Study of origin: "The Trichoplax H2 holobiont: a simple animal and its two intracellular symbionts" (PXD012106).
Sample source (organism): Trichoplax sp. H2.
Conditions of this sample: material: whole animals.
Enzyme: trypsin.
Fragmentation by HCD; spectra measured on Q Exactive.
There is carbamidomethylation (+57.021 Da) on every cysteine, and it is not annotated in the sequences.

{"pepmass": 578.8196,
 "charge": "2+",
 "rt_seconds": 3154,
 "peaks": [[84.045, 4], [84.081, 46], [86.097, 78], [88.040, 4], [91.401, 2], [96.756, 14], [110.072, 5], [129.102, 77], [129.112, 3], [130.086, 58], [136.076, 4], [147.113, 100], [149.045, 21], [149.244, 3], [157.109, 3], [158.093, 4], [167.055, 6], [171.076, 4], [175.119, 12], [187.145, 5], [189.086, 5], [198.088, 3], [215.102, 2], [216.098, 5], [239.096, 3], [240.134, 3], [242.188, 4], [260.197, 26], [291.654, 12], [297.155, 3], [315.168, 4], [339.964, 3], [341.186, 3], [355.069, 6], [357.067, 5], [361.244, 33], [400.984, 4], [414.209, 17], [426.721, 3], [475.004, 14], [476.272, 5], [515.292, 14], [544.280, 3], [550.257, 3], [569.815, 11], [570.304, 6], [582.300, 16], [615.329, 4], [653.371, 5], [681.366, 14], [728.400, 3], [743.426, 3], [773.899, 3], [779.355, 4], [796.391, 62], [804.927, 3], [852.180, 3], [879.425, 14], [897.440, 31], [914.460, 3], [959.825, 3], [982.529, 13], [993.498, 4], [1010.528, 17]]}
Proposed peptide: REQPAVDTLK
Match confidence: 99%
Modified residues: none | Molecular formula: C49H85N15O17 | Calculated mass: 1155.6248 Da | Error: -0.1 ppm | Share of listed intensity explained: 79% | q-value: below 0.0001 | Protein: Arf-GAP domain-containing protein (TRIADDRAFT_64381, B3SC19) | Location: 191-200
Fragment matches: E-H2O immonium (84.045), K-NH3 immonium (84.081), L/I immonium (86.097), D immonium (88.040), y1-H2O (129.102), a1 (129.112), y1-NH3 (130.086), y1 (147.113), int VD (215.102), y2-H2O (242.188), y2 (260.197), b5^2+ (291.654), int QPA (297.155), b6^2+ (341.186), y3 (361.244), b3 (414.209), y4 (476.272), precursor-H2O^2+ (569.815), precursor-NH3^2+ (570.304), b5 (582.300), a6 (653.371), b6 (681.366), y7 (743.426), b7 (796.391), b8-H2O (879.425), b8 (897.440), y9-H2O (982.529), b9-NH3 (993.498), b9 (1010.528)